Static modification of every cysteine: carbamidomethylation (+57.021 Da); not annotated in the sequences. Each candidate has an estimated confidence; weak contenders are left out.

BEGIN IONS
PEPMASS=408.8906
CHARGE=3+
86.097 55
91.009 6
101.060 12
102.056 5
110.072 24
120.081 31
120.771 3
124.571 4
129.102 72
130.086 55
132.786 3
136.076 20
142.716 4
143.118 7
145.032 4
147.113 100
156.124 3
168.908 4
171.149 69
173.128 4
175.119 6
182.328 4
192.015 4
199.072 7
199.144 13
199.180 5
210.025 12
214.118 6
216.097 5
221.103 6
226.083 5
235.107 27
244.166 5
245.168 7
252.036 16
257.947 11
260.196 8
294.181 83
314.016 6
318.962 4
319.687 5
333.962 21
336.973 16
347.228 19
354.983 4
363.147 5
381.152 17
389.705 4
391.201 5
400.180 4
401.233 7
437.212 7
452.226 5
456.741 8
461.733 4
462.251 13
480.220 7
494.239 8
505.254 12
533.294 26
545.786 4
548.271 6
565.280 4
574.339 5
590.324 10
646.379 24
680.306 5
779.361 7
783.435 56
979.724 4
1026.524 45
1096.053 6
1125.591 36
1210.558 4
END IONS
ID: VVNEHLAN(+0.98)SLK
Estimated confidence: very high, 99%
Chemical formula: C53H89N15O18 | Intensity explained: 59% | Precursor neutral mass: 1223.650 Da | Residues the ladder does not order: none
Fragment ions:
y1 147.11
y1-H2O 129.10
a2 171.15
y7 783.44
imm L/I 86.10
y1-NH3 130.09
y9 1026.52
y10 1125.59
y5 533.29
imm H 110.07
y6 646.38
y3 347.23
NEH internal 381.15
b2 199.14
y4 462.25
y9-NH3²⁺ 505.25
y2 260.20
y8²⁺ 456.74
HLAN(+0.98) internal 437.21
VNEH internal 480.22
VN internal 214.12
imm E 102.06

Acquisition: Material from Flavobacterium johnsoniae was analysed. Sample conditions: strain: CJ1827 (streptomycin-resistant derivative of ATCC 17061); material: cell lysate; medium: Casitone Yeast Extract (CYE); extract: anti-GFP co-immunoprecipitation after DSSO cross-linking. Peptides were generated by digestion with trypsin. Which instrument? Q Exactive Plus. The peak lists were processed by MaxQuant, which moves fragments of known charge to their 1+ m/z.